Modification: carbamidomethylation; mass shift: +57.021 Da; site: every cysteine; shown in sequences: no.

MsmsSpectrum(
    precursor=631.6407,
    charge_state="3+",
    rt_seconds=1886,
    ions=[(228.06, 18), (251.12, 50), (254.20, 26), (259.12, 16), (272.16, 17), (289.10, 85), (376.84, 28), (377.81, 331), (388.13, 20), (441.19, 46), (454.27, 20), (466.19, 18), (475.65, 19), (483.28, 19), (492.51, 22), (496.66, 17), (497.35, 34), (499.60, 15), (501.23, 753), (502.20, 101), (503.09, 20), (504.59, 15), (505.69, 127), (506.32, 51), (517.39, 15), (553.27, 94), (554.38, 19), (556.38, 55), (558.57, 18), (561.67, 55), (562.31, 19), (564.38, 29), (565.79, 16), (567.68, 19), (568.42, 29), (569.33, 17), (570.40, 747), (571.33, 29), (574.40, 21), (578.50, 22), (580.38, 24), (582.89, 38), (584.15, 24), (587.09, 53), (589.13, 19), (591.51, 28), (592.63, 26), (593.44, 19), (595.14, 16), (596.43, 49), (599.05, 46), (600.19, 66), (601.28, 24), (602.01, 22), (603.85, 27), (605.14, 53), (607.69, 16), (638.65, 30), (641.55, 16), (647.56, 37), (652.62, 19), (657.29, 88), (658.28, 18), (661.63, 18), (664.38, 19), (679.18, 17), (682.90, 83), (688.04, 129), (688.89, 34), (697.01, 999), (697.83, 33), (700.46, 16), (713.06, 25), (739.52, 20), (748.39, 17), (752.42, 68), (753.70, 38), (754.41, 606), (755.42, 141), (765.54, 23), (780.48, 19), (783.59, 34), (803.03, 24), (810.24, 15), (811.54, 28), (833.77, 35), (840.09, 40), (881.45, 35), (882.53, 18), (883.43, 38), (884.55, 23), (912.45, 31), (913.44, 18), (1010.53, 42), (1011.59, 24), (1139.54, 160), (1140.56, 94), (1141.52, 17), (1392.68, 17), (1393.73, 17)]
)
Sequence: ARPEVAQEEEPGVPDNR [confident, 99%]
Mods: none | Monoisotopic mass: 1891.9024 Da | Error: -1.1 ppm | Explained intensity: 72% | Bond coverage: 9 of 16 | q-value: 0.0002 | Protein: Serine/threonine-protein kinase LMTK3 (Lmtk3, Q5XJV6) | Species: Mus musculus | Neutral mass: 1891.900 Da | Order not shown by the fragments: A1-E4, A6-Q7, G12-V13, P14-D15, N16-R17
Assigned peaks:
y2: 289.10
y4: 501.23
y4 2+: 251.12
y6: 657.29
y7: 754.41
y7 2+: 377.81
y8: 883.43
b4: 454.27
b5: 553.27
b7: 752.42
b7 2+: 376.84
b8: 881.45
b8 2+: 441.19
b9: 1010.53
b9 2+: 505.69
b10: 1139.54
b10 2+: 570.40
b13: 1392.68
b13 2+: 697.01
b15 2+: 803.03
b13-H2O 2+: 688.04
y4 13C: 502.20
b5 13C: 554.38
y6 13C: 658.28
y7 13C: 755.42
b8 13C: 882.53
y8 13C: 884.55
b9 13C: 1011.59
b10 13C: 1140.56
b13 13C: 1393.73

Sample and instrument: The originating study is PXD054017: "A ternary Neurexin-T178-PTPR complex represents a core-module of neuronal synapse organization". Organisms in this study: Mus musculus and Rattus norvegicus. The sample: material: brain membrane fraction; treatment: affinity purification with anti-NRX1A; method: Orbitrap Elite, CID top10. Protease used: trypsin. Fragmentation used: CID. MS2 resolution: low (0.5 m/z tolerance).